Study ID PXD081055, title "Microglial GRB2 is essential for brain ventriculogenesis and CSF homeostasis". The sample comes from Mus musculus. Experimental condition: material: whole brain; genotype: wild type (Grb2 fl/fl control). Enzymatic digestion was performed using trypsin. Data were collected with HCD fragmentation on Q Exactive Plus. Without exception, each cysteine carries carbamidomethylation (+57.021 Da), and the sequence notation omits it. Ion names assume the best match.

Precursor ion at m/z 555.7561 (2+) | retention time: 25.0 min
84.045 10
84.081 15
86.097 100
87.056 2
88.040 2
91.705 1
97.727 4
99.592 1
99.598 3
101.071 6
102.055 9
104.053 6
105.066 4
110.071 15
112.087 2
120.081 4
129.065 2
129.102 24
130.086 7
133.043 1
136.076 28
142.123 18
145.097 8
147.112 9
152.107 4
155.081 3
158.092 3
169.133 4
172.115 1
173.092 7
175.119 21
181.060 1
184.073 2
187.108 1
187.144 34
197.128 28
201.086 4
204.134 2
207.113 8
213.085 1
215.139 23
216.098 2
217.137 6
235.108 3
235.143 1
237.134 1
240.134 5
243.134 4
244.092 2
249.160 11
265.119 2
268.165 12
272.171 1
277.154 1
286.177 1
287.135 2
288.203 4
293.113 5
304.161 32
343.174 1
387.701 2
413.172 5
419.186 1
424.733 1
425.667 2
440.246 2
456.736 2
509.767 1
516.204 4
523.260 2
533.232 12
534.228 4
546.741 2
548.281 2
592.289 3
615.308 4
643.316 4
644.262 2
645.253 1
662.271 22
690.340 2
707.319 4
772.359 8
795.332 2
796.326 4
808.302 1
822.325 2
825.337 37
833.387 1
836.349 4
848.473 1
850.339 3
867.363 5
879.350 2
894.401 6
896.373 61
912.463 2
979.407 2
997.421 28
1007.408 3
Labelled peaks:
  175.119 y1 +R
  304.161 y2 +E
  419.186 y3 +D
  533.232 y4 +N
  662.271 y5 +E
  825.337 y6 +Y
  413.172 y6(2+)
  896.373 y7 +A
  997.421 y8 +T
  215.139 b2 +IT
  286.177 b3 +A
  158.092 y1-NH3
  287.135 y2-NH3
  516.204 y4-NH3
  644.262 y5-H2O
  645.253 y5-NH3
  879.350 y7-NH3
  979.407 y8-H2O
  197.128 b2-H2O
  268.165 b3-H2O
  187.144 a2
  145.097 int TA-CO
  155.081 int TA-H2O
  173.092 int TA
  207.113 int AY-CO
  216.098 int EN-CO
  235.108 int AY
  244.092 int EN
  265.119 int YE-CO
  293.113 int YE
  84.045 E-H2O immonium
  86.097 L/I immonium
  87.056 N immonium
  88.040 D immonium
  102.055 E immonium
  112.087 R-NH3 immonium
  136.076 Y immonium
Match: ITAYENDER
ID confidence: 0.99
Mods: none | Elemental formula: C46H71N13O19 | Error: -1.1 ppm | Share of listed intensity explained: 67% | Bonds covered: 8 of 8 | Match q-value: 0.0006 | Observed mass: 1109.498 Da